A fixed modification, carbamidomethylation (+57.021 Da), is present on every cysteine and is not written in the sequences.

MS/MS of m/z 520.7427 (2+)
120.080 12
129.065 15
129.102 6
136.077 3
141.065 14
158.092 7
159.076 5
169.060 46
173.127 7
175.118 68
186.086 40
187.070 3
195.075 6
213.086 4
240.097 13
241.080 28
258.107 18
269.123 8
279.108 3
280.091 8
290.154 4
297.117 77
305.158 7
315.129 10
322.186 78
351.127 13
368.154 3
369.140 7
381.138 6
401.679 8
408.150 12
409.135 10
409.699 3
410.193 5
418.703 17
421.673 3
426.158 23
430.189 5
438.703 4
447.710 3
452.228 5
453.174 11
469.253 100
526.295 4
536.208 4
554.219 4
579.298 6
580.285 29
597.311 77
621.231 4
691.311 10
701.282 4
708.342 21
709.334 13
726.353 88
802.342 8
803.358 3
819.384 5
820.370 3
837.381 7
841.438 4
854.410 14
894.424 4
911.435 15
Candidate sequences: {"EGQEQFFR": "99%"}
Modifications: none
Matched intensity: 76%
Protein: Trifunctional enzyme subunit alpha, mitochondrial (ech-1.2, Q9GYT0)
Residues: 140-147
Residues whose order the peaks leave open: none
Peak annotations: 120.08 is imm. F; 158.09 is y1-NH3; 159.08 is a2; 169.06 is b2-H2O; 175.12 is y1; 186.09 is int. GQ; 187.07 is b2; 240.10 is int. QE-H2O; 258.11 is int. QE; 297.12 is b3-H2O; 305.16 is y2-NH3; 315.13 is b3; 322.19 is y2; 418.70 is y6-H2O++; 426.16 is b4-H2O; 447.71 is y7-NH3++; 452.23 is y3-NH3; 469.25 is y3; 554.22 is b5-H2O; 579.30 is y4-H2O; 580.29 is y4-NH3; 597.31 is y4; 701.28 is b6-H2O; 708.34 is y5-H2O; 726.35 is y5; 837.38 is y6-NH3; 854.41 is y6; 911.44 is y7

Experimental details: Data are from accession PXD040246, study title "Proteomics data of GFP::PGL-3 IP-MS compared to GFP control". Source species: Caenorhabditis elegans. The enzyme used for digestion was trypsin. MS2 spectra: HCD, acquired on Orbitrap Exploris 480.